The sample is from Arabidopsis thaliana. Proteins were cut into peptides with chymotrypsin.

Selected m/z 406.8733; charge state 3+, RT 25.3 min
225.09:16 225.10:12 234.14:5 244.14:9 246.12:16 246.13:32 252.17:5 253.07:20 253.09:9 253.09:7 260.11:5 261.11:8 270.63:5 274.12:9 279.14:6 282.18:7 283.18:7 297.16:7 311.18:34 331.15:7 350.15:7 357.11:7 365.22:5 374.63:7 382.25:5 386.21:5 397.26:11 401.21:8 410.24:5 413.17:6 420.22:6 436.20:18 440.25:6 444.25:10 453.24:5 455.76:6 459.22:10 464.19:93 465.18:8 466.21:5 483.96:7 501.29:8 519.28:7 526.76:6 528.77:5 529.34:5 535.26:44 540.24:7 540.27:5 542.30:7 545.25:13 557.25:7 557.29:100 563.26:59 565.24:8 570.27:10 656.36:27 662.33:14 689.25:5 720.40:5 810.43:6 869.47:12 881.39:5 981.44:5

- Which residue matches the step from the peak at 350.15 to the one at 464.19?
  A residue mass of 114.04, that of asparagine (N), matches the observed gap of 114.04.

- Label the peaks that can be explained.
  225.10 a(2)
246.13 int C(cam)L-28
253.09 b(2)
260.11 int VC(cam)
270.63 y(4)-17(2+)
274.12 int C(cam)L
350.15 b(3)
397.26 y(3)
436.20 a(4)
459.22 b(8)-18(2+)
464.19 b(4)
501.29 int VC(cam)LK
545.25 b(5)-18
557.29 y(4)
563.26 b(5)
570.27 int PNVVC(cam)
656.36 y(5)
662.33 b(6)
869.47 y(7)

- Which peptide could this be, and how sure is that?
  DHPNVVC(cam)LKH
Conf.: 0.99
Other contenders: nothing close

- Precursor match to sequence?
  With a calculated m/z of 406.8731, the error comes to +0.4 ppm.

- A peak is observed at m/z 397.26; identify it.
  m/z 397.26 represents y(3), namely the last 3 residues (LKH), charge 1+.

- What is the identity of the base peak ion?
  The peak at m/z 557.29 is y(4): the last 4 residues (CLKH), charge 1+.

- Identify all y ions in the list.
  y3, y4, y5 and y7.